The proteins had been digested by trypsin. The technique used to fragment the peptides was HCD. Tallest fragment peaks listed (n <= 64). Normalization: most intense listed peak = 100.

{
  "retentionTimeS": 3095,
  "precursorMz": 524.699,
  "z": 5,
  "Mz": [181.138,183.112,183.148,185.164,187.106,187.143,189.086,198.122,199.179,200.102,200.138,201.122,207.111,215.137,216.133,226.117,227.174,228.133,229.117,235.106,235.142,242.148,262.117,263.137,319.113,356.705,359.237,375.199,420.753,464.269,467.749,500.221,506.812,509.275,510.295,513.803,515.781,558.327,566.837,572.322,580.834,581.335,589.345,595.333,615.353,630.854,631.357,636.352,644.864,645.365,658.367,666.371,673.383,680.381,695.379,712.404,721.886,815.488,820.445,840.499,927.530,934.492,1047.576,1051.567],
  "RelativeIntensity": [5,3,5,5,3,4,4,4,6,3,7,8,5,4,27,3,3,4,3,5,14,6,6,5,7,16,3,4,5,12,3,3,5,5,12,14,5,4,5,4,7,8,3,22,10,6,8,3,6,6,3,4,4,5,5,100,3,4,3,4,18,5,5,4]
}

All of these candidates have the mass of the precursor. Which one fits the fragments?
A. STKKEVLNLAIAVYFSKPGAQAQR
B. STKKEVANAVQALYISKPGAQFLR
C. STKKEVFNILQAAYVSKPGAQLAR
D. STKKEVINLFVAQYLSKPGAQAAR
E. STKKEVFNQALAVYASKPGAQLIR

STKKEVFNILQAAYVSKPGAQLAR, option C.

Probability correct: 0.99
Identified fragments: 359.24 (y3+) | 558.33 (y5+) | 615.35 (y6+) | 712.40 (y7+) | 356.71 (y7++) | 840.50 (y8+) | 420.75 (y8++) | 927.53 (y9+) | 464.27 (y9++) | 513.80 (y10++) | 595.33 (y11++) | 630.85 (y12++) | 666.37 (y13++) | 189.09 (b2+) | 673.38 (b6+) | 820.45 (b7+) | 934.49 (b8+) | 467.75 (b8++) | 1047.58 (b9+) | 580.83 (b10++) | 644.86 (b11++) | 680.38 (b12++) | 695.38 (y7-NH3+) | 721.89 (y14-NH3++) | 515.78 (b9-NH3++) | 572.32 (b10-NH3++) | 636.35 (b11-NH3++) | 187.11 (VS internal) | 198.12 (SK-H2O internal) | 199.18 (IL-CO internal) | 200.10 (QA internal) | 200.14 (NI-CO internal) | 201.12 (EV-CO internal) | 207.11 (AY-CO internal) | 216.13 (SK internal) | 226.12 (PGA internal) | 227.17 (IL internal) | 228.13 (NI internal) | 229.12 (EV internal) | 235.11 (AY internal) | 235.14 (YV-CO internal) | 242.15 (LQ internal) | 262.12 (FN internal) | 263.14 (YV internal) | 375.20 (FNI internal) | 581.34 (b10++ isotope) | 631.36 (y12++ isotope) | 645.37 (b11++ isotope)